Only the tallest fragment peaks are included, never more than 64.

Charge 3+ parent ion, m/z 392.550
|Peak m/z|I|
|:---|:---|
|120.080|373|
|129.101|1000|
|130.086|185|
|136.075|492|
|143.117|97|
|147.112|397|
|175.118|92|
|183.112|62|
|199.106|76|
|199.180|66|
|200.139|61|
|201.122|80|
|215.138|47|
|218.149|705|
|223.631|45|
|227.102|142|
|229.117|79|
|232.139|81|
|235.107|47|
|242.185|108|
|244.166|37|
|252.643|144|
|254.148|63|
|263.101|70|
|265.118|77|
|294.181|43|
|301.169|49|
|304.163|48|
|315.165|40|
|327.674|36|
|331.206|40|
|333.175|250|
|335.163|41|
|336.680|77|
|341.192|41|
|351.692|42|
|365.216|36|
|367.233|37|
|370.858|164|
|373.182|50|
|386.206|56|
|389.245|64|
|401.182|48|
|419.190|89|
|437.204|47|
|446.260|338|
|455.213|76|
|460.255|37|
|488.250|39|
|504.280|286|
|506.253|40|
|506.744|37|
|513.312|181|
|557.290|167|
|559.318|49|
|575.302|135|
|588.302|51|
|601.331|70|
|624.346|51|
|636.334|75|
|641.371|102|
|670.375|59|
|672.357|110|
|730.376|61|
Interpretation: LKFDPELDAK - very high, 99%
Formula: C54H86N12O17
Monoisotopic mass: 1174.6234 Da
Intensity explained: 66%
Cleavages seen: 7 of 9
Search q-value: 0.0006
Protein match: Cysteine and histidine-rich domain-containing protein 1 (chp-1, G5EEI8)
Residues: 307-316
Precursor neutral mass: 1174.628 Da
Stretches of unproven order: L1-K2, F3-D4
Identified fragments: [(120.080, "imm. F"), (129.101, "y1-H2O"), (130.086, "y1-NH3"), (147.112, "y1"), (199.106, "PE-CO internal"), (200.139, "y2-H2O"), (201.122, "y2-NH3"), (218.149, "y2"), (223.631, "y4++"), (227.102, "PE internal"), (229.117, "LD internal"), (235.107, "FD-CO internal"), (242.185, "b2"), (252.643, "b4++"), (263.101, "FD internal"), (301.169, "b5++"), (315.165, "y3-H2O"), (327.674, "y6-H2O++"), (333.175, "y3"), (336.680, "y6++"), (446.260, "y4"), (455.213, "DPEL internal"), (488.250, "KFDP internal"), (504.280, "b4"), (557.290, "y5-H2O"), (575.302, "y5"), (601.331, "b5"), (672.357, "y6"), (730.376, "b6")]

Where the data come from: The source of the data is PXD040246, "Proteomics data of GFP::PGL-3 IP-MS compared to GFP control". Sample species: Caenorhabditis elegans. Conditions of this sample: material: embryos; treatment: heat stress (26 °C); extract: GFP-Trap immunoprecipitation. Digestion: trypsin. Spectra were recorded on Orbitrap Exploris 480 using HCD fragmentation.